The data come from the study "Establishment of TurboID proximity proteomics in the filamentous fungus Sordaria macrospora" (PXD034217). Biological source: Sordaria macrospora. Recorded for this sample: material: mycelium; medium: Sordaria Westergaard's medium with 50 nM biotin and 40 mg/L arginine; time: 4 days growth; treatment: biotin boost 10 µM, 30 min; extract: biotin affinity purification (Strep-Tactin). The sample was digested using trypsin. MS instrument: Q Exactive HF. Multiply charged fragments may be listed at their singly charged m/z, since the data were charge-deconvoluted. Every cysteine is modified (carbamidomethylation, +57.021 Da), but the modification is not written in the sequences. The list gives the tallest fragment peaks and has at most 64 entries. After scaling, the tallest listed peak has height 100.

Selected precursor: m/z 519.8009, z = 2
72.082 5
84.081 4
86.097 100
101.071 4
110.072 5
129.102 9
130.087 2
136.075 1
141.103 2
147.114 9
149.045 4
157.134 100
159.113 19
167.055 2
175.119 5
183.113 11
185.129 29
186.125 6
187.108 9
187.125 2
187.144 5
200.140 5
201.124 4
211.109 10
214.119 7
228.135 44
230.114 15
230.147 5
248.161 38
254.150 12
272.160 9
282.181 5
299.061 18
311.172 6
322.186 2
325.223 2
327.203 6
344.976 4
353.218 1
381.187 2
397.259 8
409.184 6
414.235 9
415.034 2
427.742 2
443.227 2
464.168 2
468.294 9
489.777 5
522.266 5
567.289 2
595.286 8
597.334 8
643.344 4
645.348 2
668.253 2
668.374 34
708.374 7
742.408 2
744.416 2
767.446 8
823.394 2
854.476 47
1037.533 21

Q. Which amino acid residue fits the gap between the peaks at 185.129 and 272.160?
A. The peaks are 87.031 apart, matching serine (S) with residue mass 87.032.

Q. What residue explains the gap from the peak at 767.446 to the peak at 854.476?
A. Peak-to-peak difference 87.030; matches serine (S), residue mass 87.032.

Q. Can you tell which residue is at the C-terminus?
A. Residue: lysine (K).

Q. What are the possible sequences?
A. AISVAEAHLK
Confidence: near certain
Lower-ranked matches: none

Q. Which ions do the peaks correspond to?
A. 72.082 = immonium V, 84.081 = immonium K-NH3, 86.097 = immonium L/I, 110.072 = immonium H, 129.102 = y1-H2O, 130.087 = y1-NH3, 147.114 = y1, 157.134 = a2, 159.113 = SV-CO internal, 183.113 = IS-H2O internal, 185.129 = b2, 187.108 = SV internal, 201.124 = IS internal, 254.150 = b3-H2O, 272.160 = b3, 322.186 = AHL internal, 353.218 = b4-H2O, 397.259 = y3, 409.184 = AEAH internal, 427.742 = y8++, 468.294 = y4, 597.334 = y5, 668.374 = y6, 767.446 = y7, 854.476 = y8

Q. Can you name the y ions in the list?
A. y1, y3, y4, y5, y6, y7 and y8.

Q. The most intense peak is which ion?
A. At m/z 157.134 the ion is a2, which denotes the first 2 residues (AI), charge 1+, minus CO.